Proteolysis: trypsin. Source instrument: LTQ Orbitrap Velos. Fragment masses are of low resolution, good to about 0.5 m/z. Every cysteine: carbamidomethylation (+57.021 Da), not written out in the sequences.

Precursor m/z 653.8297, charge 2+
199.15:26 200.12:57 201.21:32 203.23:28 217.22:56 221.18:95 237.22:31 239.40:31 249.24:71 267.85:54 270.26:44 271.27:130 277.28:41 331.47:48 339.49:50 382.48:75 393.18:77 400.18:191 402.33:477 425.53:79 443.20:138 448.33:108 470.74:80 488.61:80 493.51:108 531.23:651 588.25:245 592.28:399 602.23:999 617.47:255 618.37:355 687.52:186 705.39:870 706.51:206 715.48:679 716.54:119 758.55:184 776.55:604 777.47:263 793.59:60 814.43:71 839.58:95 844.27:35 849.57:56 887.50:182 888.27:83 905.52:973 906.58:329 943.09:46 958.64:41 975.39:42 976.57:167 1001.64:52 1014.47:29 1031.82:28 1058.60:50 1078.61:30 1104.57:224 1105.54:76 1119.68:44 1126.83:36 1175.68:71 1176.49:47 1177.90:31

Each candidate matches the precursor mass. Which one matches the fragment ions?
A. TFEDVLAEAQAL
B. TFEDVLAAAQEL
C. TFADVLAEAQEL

Answer: A (TFEDVLAEAQAL).

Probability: 0.99
Annotated peaks: 203.23: y2, 221.18: a2, 249.24: b2, 402.33: y4, 531.23: y5, 592.28: b5, 602.23: y6, 687.52: b6-H2O, 705.39: b6, 706.51: b6 iso1, 715.48: y7, 716.54: y7 iso1, 758.55: b7-H2O, 776.55: b7, 777.47: b7 iso1, 887.50: b8-H2O, 905.52: b8, 906.58: b8 iso1, 958.64: b9-H2O, 976.57: b9, 1058.60: y10, 1104.57: b10, 1105.54: b10 iso1, 1175.68: b11, 1176.49: b11 iso1